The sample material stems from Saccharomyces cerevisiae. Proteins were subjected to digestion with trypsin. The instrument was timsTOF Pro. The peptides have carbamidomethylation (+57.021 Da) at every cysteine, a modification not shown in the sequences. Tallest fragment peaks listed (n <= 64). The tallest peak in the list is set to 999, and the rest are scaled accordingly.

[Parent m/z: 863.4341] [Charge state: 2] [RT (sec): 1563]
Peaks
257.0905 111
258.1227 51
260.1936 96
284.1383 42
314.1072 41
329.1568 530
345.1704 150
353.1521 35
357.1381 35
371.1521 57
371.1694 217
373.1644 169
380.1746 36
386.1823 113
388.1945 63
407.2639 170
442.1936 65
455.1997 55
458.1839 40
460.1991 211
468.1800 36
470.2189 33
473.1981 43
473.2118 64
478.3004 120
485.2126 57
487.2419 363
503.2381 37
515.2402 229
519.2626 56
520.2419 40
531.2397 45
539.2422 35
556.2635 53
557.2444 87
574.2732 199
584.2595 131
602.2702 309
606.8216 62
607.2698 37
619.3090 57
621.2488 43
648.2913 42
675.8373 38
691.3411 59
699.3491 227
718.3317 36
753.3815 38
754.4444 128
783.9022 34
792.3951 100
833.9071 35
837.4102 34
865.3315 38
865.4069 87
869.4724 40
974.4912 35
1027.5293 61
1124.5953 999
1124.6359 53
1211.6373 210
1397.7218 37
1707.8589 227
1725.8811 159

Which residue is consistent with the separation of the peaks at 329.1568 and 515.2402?
The two peaks differ by 186.0834; this matches tryptophan (W), residue mass 186.0793.

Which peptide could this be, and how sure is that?
AAWWSPTGDYLAFLK
Estimated confidence: 99%

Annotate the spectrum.
- 258.1227: int. AW
- 260.1936: y2
- 329.1568: b3
- 345.1704: int. WW-CO
- 371.1521: int. PTGD
- 371.1694: int. WSP
- 373.1644: int. WW
- 407.2639: y3
- 460.1991: int. WWS
- 478.3004: y4
- 487.2419: a4
- 515.2402: b4
- 557.2444: int. WWSP
- 574.2732: a5
- 584.2595: b5-H2O
- 602.2702: b5
- 699.3491: y12²⁺
- 754.4444: y6
- 792.3951: y13²⁺
- 869.4724: y7
- 1027.5293: y9
- 1124.5953: y10
- 1211.6373: y11
- 1397.7218: y12

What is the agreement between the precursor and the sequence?
Since the calculated m/z is 863.4354, the error works out to -1.5 ppm.

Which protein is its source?
Dipeptidyl aminopeptidase B (DAP2, P18962), residues 250 to 264.

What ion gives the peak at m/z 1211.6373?
m/z 1211.6373 corresponds to y11, i.e. the last 11 residues (SPTGDYLAFLK), charge 1+.